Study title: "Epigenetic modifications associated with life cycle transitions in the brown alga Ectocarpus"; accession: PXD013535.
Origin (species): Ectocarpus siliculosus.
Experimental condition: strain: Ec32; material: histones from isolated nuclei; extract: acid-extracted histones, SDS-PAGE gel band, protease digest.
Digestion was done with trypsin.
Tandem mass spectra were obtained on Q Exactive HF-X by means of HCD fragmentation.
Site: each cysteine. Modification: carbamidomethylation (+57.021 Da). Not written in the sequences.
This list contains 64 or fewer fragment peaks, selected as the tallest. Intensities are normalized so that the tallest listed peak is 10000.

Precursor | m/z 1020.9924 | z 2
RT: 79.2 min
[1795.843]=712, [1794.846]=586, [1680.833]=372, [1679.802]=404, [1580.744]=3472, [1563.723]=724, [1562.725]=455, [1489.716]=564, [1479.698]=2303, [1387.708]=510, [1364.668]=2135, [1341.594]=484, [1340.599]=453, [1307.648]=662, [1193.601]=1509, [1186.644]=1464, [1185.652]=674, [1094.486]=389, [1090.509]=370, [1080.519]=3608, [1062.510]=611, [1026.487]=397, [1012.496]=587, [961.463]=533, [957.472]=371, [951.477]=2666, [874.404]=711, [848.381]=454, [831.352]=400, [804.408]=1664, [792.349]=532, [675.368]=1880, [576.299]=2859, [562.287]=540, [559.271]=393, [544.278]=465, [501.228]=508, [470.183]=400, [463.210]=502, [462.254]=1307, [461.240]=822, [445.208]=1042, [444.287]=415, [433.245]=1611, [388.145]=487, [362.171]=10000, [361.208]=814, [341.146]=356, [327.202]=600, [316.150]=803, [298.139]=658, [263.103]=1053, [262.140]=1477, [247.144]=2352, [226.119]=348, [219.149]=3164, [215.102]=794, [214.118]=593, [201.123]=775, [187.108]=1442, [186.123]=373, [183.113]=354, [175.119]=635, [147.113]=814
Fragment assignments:
y1+ +K	147.113
y2+ +D	262.140
y3+ +V	361.208
y4+ +T	462.254
y5+ +N	576.299
y6+ +V	675.368
y7+ +E	804.408
y8+ +F	951.477
y9+ +E	1080.519
y10+ +I	1193.601
y11+ +N	1307.648
y12+ +G	1364.668
y13+ +D	1479.698
y14+ +T	1580.744
y15+ +V	1679.802
y16+ +D	1794.846
b2+ +VF	247.144
b3+ +D	362.171
b4+ +V	461.240
b5+ +T	562.287
b8+ +DGN	848.381
b9+ +I	961.463
b10+ +E	1090.509
y5-NH3+	559.271
y9-H2O+	1062.510
y14-NH3+	1563.723
b5-H2O+	544.278
b8-NH3+	831.352
a2+	219.149
a4+	433.245
int VT-H2O	183.113
int VN-CO	186.123
int DV-CO	187.108
int VT	201.123
int VN	214.118
int DV	215.102
int FD	263.103
int DVT-H2O	298.139
int DVT	316.150
int TDGN	388.145
y16+ isotope	1795.843
Match: VFDVTDGNIEFEVNTVDK
Match confidence: 99%
Calculated mass: 2039.9688 Da
Intensity explained: 82%
Species: Ectocarpus siliculosus
Measured neutral mass: 2039.970 Da
Residues whose order the peaks leave open: V1-F2